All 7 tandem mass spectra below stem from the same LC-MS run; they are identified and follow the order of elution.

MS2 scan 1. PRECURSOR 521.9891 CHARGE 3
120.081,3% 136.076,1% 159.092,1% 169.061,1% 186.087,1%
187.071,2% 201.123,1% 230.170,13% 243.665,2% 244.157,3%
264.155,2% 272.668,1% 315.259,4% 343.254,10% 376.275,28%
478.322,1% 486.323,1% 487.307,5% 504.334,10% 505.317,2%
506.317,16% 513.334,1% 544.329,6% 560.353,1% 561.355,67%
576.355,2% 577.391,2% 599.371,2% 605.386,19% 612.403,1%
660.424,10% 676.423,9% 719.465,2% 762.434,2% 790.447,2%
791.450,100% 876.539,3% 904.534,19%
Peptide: (tmt)-IYVADLVGQK(tmt)
Assignment confidence: 99%
Mods: a TMT 6/10/11-plex tag on the N-terminus and a TMT 6/10/11-plex tag on K10
Precursor mass error: +1.1 ppm
Share of listed intensity explained: 93%
Order not shown by the fragments: none
Annotation: imm Y 136.076; GQ internal 186.087; AD internal 187.071; cleaved tag 230.170; y2-NH3^2 244.157; y3-NH3^2 272.668; a1 315.259; b1 343.254; y1 376.275; a2 478.322; y2-H2O 486.323; y2-NH3 487.307; y2 504.334; b2 506.317; y3-NH3 544.329; y3 561.355; a3 577.391; b3 605.386; y4 660.424; b4 676.423; b5 791.450; a6 876.539; b6 904.534

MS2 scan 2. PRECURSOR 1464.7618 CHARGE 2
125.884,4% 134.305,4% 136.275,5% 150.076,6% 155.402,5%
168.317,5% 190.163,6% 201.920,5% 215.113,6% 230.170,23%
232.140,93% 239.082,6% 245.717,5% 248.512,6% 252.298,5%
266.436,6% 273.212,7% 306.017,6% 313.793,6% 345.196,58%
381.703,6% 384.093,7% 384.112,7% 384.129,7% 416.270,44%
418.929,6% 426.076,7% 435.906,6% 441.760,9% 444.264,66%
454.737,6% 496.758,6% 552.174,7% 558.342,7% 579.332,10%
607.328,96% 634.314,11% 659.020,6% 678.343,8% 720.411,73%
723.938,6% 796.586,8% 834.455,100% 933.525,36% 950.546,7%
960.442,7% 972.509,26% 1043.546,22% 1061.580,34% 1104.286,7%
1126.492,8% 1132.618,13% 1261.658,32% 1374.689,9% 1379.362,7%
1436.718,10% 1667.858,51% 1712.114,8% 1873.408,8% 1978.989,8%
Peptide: (tmt)-DVYLNVQAEPPTISEAPAAVSTVDGR
Assignment confidence: 99%
Mods: a TMT 6/10/11-plex tag on the N-terminus
Precursor mass error: +0.4 ppm
Share of listed intensity explained: 75%
Order not shown by the fragments: P10-E15, P17-V20, S21-D24, G25-R26
Annotation: y2-NH3 215.113; cleaved tag 230.170; y2 232.140; b1 345.196; a2 416.270; b2 444.264; a3 579.332; b3 607.328; y6 634.314; y14-NH3^2 678.343; b4 720.411; b5 834.455; b6 933.525; y10 972.509; y11 1043.546; b7 1061.580; b8 1132.618; b9 1261.658; y17 1667.858

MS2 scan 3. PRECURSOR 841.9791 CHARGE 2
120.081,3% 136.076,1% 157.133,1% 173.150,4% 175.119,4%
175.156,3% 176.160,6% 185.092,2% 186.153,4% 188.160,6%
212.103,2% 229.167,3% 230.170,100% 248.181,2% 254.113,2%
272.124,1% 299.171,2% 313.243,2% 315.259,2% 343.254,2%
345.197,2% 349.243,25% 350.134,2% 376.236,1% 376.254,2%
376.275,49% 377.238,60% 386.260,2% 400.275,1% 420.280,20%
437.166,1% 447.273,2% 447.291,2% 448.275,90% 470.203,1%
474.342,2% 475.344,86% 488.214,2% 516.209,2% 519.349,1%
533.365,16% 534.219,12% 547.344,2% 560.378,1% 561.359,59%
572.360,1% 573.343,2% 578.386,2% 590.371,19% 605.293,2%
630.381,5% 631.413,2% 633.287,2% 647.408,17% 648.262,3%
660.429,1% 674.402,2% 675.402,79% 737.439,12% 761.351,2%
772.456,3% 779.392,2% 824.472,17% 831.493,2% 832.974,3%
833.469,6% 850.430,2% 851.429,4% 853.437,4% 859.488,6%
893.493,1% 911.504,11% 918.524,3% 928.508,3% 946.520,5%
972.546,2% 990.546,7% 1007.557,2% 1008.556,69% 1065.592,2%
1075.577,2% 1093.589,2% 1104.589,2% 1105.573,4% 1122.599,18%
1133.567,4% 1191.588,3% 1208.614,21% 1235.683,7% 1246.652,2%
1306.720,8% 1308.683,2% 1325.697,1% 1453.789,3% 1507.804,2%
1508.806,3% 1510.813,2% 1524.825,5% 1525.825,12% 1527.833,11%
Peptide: (tmt)-FALNPSSFDVK(tmt)
Assignment confidence: 99%
Mods: a TMT 6/10/11-plex tag on the N-terminus and a TMT 6/10/11-plex tag on K11
Precursor mass error: -0.5 ppm
Share of listed intensity explained: 85%
Order not shown by the fragments: none
Annotation: imm F 120.081; PS internal 185.092; NP internal 212.103; cleaved tag 230.170; PSS-H2O internal 254.113; PSS internal 272.124; ALN internal 299.171; a1 349.243; SFD internal 350.134; y1 376.275; b1 377.238; a2 420.280; SSFD internal 437.166; b2 448.275; y2 475.344; a3 533.365; PSSFD internal 534.219; b3 561.359; y3-H2O 572.360; y3-NH3 573.343; y3 590.371; PSSFDV internal 633.287; a4 647.408; b4 675.402; y4 737.439; b5 772.456; y5 824.472; a6 831.493; prec-H2O^2 832.974; prec-NH3^2 833.469; b6 859.488; y6-H2O 893.493; y6 911.504; a7 918.524; b7-H2O 928.508; b7 946.520; y7-H2O 990.546; y7 1008.556; a8 1065.592; b8-H2O 1075.577; b8 1093.589; y8-H2O 1104.589; y8-NH3 1105.573; y8 1122.599; b9-NH3 1191.588; b9 1208.614; y9 1235.683; y10 1306.720

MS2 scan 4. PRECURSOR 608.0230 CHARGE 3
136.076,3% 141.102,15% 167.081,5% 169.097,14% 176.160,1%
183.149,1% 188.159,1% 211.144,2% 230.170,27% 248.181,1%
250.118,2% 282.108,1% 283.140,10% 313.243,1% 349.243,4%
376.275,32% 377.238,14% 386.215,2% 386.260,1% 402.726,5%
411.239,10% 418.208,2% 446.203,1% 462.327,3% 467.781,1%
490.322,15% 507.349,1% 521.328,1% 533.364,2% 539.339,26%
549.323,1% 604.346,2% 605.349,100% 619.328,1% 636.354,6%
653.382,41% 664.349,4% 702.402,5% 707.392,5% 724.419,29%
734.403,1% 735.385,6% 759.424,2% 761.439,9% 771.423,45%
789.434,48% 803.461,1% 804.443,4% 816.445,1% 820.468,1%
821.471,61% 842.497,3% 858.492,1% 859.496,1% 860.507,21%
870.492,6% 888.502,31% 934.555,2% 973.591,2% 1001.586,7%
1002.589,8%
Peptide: (tmt)-FLDPSVLPANYK(tmt)
Assignment confidence: 99%
Mods: a TMT 6/10/11-plex tag on the N-terminus and a TMT 6/10/11-plex tag on K12
Precursor mass error: +1.6 ppm
Share of listed intensity explained: 93%
Order not shown by the fragments: none
Annotation: imm Y 136.076; PA-CO internal 141.102; PA internal 169.097; LP-CO internal 183.149; LP internal 211.144; cleaved tag 230.170; PAN internal 283.140; a1 349.243; y1 376.275; b1 377.238; y5-NH3^2 402.726; y5^2 411.239; PANY internal 446.203; a2 462.327; y6^2 467.781; b2 490.322; y2-H2O 521.328; y2 539.339; b3 605.349; y3-NH3 636.354; y3 653.382; b4 702.402; y4-NH3 707.392; y4 724.419; a5 761.439; b5-H2O 771.423; b5 789.434; y5-NH3 804.443; y5 821.471; a6 860.507; b6-H2O 870.492; b6 888.502; y6 934.555; a7 973.591; b7 1001.586; b7+i 1002.589

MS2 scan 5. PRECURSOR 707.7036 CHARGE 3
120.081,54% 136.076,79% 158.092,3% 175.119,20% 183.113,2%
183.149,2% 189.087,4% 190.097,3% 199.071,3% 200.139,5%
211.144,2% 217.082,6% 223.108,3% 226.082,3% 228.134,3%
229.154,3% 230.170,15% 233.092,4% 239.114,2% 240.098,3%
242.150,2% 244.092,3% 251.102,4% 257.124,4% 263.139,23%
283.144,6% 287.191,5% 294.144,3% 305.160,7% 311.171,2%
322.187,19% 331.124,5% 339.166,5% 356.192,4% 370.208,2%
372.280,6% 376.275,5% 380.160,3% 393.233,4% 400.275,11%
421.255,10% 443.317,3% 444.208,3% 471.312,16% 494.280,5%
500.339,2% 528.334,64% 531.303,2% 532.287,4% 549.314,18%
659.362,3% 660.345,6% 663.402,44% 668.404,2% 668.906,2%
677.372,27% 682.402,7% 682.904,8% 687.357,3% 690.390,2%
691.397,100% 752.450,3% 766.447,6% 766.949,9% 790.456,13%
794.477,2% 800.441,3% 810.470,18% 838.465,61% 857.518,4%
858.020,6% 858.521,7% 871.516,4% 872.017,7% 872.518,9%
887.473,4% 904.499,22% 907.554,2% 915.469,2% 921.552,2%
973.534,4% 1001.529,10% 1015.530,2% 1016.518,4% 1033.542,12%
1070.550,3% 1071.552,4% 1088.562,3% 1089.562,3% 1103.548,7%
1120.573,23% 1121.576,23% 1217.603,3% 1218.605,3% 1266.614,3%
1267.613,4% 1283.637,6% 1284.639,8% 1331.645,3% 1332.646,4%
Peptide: (tmt)-GLAGYFYSENLQQVFR
Assignment confidence: 99%
Mods: a TMT 6/10/11-plex tag on the N-terminus
Precursor mass error: -0.2 ppm
Share of listed intensity explained: 83%
Order not shown by the fragments: none
Annotation: imm F 120.081; imm Y 136.076; y1-NH3 158.092; y1 175.119; SE-CO internal 189.087; SE-H2O internal 199.071; NL-CO internal 200.139; SE internal 217.082; YS-CO internal 223.108; EN-H2O internal 226.082; NL internal 228.134; cleaved tag 230.170; YS-H2O internal 233.092; LQ internal 242.150; EN internal 244.092; YS internal 251.102; QQ internal 257.124; b1 287.191; y2-NH3 305.160; y2 322.187; SEN internal 331.124; NLQ internal 356.192; LQQ internal 370.208; a2 372.280; b2 400.275; y3 421.255; a3 443.317; SENL internal 444.208; b3 471.312; a4 500.339; b4 528.334; y4-H2O 531.303; y4-NH3 532.287; y4 549.314; y5-NH3 660.345; a5 663.402; y5 677.372; b5 691.397; y6 790.456; a6 810.470; b6 838.465; y7-NH3 887.473; y7 904.499; a7 973.534; b7 1001.529; y8-H2O 1015.530; y8-NH3 1016.518; y8 1033.542; b8-H2O 1070.550; b8-H2O+i 1071.552; b8 1088.562; b8+i 1089.562; y9-NH3 1103.548; y9 1120.573; y9+i 1121.576; b9 1217.603; b9+i 1218.605; y10-NH3 1266.614; y10-NH3+i 1267.613; y10 1283.637; y10+i 1284.639; b10 1331.645; b10+i 1332.646

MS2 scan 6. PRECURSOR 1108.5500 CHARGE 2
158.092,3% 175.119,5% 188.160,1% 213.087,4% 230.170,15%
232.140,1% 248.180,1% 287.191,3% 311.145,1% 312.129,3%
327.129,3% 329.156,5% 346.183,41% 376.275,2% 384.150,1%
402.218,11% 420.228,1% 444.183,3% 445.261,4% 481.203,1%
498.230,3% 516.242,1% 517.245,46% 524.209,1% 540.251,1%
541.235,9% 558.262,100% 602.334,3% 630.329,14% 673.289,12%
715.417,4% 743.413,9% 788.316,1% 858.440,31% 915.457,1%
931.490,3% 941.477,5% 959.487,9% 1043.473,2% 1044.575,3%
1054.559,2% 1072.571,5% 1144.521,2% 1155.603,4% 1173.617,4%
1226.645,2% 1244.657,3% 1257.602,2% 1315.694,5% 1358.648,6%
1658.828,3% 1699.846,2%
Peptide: (tmt)-GDDLLDTLTAAIDDPDNGR
Assignment confidence: 99%
Mods: a TMT 6/10/11-plex tag on the N-terminus
Precursor mass error: +2.1 ppm
Share of listed intensity explained: 95%
Order not shown by the fragments: P15-D16
Annotation: y1-NH3 158.092; y1 175.119; DP internal 213.087; cleaved tag 230.170; y2 232.140; b1 287.191; PDN internal 327.129; y3-NH3 329.156; y3 346.183; PDNG internal 384.150; b2 402.218; y4-NH3 444.183; b3 517.245; y5-H2O 540.251; y5-NH3 541.235; y5 558.262; a4 602.334; b4 630.329; y6 673.289; a5 715.417; b5 743.413; y7 788.316; b6 858.440; a7 931.490; b7-H2O 941.477; b7 959.487; y10 1043.473; a8 1044.575; b8-H2O 1054.559; b8 1072.571; y11 1144.521; b9-H2O 1155.603; b9 1173.617; b10-H2O 1226.645; b10 1244.657; y12 1257.602; b11 1315.694; y13 1358.648; b14 1658.828; y16 1699.846

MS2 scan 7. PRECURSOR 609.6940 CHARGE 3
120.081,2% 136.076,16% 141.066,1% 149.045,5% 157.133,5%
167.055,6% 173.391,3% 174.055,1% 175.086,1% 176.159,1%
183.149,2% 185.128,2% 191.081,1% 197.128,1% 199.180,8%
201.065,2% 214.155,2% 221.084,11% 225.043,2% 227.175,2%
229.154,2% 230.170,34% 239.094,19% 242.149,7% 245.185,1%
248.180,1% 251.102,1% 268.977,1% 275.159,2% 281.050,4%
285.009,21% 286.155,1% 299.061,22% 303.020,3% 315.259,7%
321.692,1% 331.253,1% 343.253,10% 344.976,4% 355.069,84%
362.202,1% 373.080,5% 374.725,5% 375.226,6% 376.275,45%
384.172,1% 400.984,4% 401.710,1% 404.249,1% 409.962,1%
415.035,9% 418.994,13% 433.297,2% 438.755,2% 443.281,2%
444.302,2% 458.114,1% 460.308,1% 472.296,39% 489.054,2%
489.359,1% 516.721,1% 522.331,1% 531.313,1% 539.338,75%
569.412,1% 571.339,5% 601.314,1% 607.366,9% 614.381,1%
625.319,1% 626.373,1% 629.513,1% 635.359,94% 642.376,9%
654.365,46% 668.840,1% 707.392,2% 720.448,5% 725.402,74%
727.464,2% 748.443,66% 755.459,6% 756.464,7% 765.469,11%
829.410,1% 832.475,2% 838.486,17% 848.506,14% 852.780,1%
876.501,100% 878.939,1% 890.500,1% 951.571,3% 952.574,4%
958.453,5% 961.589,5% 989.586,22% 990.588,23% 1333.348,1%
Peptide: (tmt)-IEYLQLIADYK(tmt)
Assignment confidence: 99%
Mods: a TMT 6/10/11-plex tag on the N-terminus and a TMT 6/10/11-plex tag on K11
Precursor mass error: +0.3 ppm
Share of listed intensity explained: 69%
Order not shown by the fragments: none
Annotation: imm Y 136.076; IA-CO internal 157.133; IA internal 185.128; LI-CO internal 199.180; LQ-CO internal 214.155; LI internal 227.175; cleaved tag 230.170; LQ internal 242.149; a1 315.259; b1 343.253; y1 376.275; a2 444.302; b2 472.296; y7-H2O^2 531.313; y2 539.338; a3 607.366; b3 635.359; y3 654.365; y4-H2O 707.392; a4 720.448; y4 725.402; b4 748.443; y5 838.486; a5 848.506; b5 876.501; y6 951.571; y6+i 952.574; a6 961.589; b6 989.586; b6+i 990.588

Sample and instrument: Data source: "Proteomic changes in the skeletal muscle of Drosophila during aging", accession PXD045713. The sample was prepared from Drosophila melanogaster. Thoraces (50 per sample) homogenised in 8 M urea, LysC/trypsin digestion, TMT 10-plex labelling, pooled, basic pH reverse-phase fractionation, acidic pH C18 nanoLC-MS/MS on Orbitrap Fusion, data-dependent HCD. Sample details: run type: fraction series; strain: w1118; material: thorax (skeletal muscle), male; mixed conditions: age 1 week and 8 weeks; fraction: 9. Digested with trypsin. Instrument: Orbitrap Fusion; fragmentation: HCD.